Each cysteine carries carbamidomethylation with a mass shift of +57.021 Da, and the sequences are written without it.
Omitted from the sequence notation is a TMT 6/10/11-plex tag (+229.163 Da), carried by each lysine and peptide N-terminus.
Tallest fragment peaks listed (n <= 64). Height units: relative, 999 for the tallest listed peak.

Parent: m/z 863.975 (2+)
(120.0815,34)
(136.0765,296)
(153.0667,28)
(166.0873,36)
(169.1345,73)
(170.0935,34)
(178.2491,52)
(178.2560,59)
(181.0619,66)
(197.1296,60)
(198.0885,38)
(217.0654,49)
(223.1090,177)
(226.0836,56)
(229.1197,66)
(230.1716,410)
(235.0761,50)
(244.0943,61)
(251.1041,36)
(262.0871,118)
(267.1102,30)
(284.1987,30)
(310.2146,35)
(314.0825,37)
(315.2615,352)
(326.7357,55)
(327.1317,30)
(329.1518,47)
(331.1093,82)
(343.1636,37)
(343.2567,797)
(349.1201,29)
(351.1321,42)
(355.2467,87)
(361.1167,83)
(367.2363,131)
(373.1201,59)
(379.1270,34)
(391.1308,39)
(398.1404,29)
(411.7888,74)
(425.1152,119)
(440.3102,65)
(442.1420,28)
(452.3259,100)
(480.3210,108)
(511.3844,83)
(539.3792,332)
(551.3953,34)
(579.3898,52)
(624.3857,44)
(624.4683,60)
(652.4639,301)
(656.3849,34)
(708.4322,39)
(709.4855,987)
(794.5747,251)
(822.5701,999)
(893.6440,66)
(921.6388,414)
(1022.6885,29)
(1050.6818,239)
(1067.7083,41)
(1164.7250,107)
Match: IPVLGLVENM(ox)SYF
Conf.: confident, 99%
Chemical formula: C78[13C]4H128N15[15N]O22S
Calculated mass: 1725.9214 Da
Explained intensity: 86%
Bonds covered: 11 of 12
Source protein: Iron-sulfur cluster carrier protein (Dhaf_1985, B8FRB0)
Location: 199-211
Species: Desulfitobacterium hafniense
Neutral mass: 1725.935 Da
Residues whose order the peaks leave open: M10-S11
Matched peaks:
166.09: y1
329.15: y2
343.26: b1
440.31: b2
539.38: b3
652.46: b4
709.49: b5
822.57: b6
921.64: b7
1050.68: b8
1164.73: b9
315.26: a1
511.38: a3
624.47: a4
794.57: a6
893.64: a7
1022.69: a8
169.13: internal-PV-28
197.13: internal-PV
217.07: internal-M(ox)S-18
223.11: internal-SY-28
226.08: internal-EN-18
229.12: internal-VE
235.08: internal-M(ox)S
244.09: internal-EN
251.10: internal-SY
262.09: internal-NM(ox)
284.20: internal-LGL
310.21: internal-PVL
331.11: internal-NM(ox)S-18
343.16: internal-VEN
349.12: internal-NM(ox)S
367.24: internal-PVLG
373.12: internal-ENM(ox)-18
391.13: internal-ENM(ox)
398.14: internal-M(ox)SY
480.32: internal-PVLGL
579.39: internal-PVLGLV
120.08: immonium F
136.08: immonium Y
230.17: tag ion

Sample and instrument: Sample: Desulfitobacterium hafniense DCB-2. Conditions of this sample: strain: DCB-2; material: cells; extract: OFF-Gel peptide fraction; fraction: 01. enzyme=trypsin. Instrument: Orbitrap Fusion Lumos, HCD.